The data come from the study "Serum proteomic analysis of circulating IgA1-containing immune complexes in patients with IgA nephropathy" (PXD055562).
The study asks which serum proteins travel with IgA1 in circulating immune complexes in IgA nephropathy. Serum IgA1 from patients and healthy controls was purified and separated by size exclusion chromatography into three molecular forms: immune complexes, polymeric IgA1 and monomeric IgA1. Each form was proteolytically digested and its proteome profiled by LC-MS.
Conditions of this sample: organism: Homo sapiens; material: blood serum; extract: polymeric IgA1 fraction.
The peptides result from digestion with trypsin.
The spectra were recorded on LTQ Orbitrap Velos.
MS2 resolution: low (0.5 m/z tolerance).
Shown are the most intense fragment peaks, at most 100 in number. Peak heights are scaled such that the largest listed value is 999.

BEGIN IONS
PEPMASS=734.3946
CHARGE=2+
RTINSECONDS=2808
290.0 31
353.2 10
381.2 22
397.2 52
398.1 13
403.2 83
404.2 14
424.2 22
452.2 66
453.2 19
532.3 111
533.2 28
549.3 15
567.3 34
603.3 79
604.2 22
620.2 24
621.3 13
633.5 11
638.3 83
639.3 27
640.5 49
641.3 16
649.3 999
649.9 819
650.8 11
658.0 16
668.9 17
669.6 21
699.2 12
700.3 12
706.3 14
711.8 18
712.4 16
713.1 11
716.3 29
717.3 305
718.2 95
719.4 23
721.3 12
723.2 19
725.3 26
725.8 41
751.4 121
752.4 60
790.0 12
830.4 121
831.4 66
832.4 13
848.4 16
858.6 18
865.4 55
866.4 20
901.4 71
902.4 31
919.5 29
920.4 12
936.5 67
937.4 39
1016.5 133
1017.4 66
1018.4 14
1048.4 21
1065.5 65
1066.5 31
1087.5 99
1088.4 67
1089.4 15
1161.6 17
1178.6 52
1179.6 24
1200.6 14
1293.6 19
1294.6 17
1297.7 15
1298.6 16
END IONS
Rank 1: GLPIADALNAELDR, secure
PTMs: none
Calculated monoisotopic mass: 1466.7729 Da
Precursor error: +1.2 ppm
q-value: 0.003
Peak identities: 290.0 (y2), 403.2 (y3), 532.3 (y4), 603.3 (y5), 717.3 (y6), 830.4 (y7), 901.4 (y8), 1016.5 (y9), 1087.5 (y10), 649.3 (y12 2+), 381.2 (b4), 452.2 (b5), 567.3 (b6), 638.3 (b7), 751.4 (b8), 865.4 (b9), 936.5 (b10), 1065.5 (b11), 1178.6 (b12), 620.2 (b7-H2O), 919.5 (b10-NH3), 1048.4 (b11-NH3), 424.2 (a5), 725.3 (precursor-H2O 2+), 404.2 (y3 isotope), 453.2 (b5 isotope), 533.2 (y4 isotope), 604.2 (y5 isotope), 621.3 (b7-H2O isotope), 639.3 (b7 isotope), 718.2 (y6 isotope), 752.4 (b8 isotope), 831.4 (y7 isotope), 866.4 (b9 isotope), 902.4 (y8 isotope), 920.4 (b10-NH3 isotope), 937.4 (b10 isotope), 1017.4 (y9 isotope), 1066.5 (b11 isotope), 1088.4 (y10 isotope), 1179.6 (b12 isotope)